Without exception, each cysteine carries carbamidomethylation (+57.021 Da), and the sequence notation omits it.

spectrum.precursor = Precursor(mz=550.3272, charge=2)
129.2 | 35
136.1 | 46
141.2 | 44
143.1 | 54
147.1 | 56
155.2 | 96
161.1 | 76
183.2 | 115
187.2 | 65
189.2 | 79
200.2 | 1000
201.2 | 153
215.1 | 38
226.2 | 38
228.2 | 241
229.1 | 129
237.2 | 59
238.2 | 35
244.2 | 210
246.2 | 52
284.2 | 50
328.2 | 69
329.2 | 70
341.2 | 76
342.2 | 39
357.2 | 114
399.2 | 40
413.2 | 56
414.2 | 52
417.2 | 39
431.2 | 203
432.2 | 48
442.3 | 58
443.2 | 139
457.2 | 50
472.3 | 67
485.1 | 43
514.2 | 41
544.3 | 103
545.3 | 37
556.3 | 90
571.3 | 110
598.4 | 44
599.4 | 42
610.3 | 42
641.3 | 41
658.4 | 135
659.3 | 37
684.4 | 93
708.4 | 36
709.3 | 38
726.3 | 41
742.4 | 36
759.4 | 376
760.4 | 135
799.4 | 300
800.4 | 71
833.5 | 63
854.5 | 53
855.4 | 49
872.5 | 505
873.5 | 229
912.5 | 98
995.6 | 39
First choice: NILTNLGQVK
Posterior probability: 0.99
PTMs: none
Calculated mass: 1098.6397 Da
Precursor mass error: +0.1 ppm
Explained intensity: 55%
Cleavages seen: 8 of 9
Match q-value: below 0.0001
Measured neutral mass: 1098.640 Da
Peak assignments: y1 147.1, a2 200.2, b2 or y2-H2O 228.2, y2 246.2, b3 341.2, y3-NH3 357.2, y4-H2O 413.2, y4 431.2, y4 isotope 432.2, b4 442.3, y5 544.3, y5 isotope 545.3, b5 556.3, y6 658.4, y6 isotope 659.3, b7-H2O 708.4, b7-NH3 709.3, b7 726.3, y7-NH3 742.4, y7 759.4, y7 isotope 760.4, y8 872.5, y8 isotope 873.5

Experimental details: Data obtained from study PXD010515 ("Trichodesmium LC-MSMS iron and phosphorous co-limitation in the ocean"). In terms of species, the sample is from Trichodesmium erythraeum IMS101. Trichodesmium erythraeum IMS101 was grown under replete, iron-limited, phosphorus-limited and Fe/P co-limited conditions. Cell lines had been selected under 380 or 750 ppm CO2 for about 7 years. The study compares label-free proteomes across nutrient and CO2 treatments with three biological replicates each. Recorded for this sample: strain: IMS101. Digestion: trypsin. The spectra were recorded on Orbitrap Fusion. Expect fragment mass errors of up to 0.5 m/z.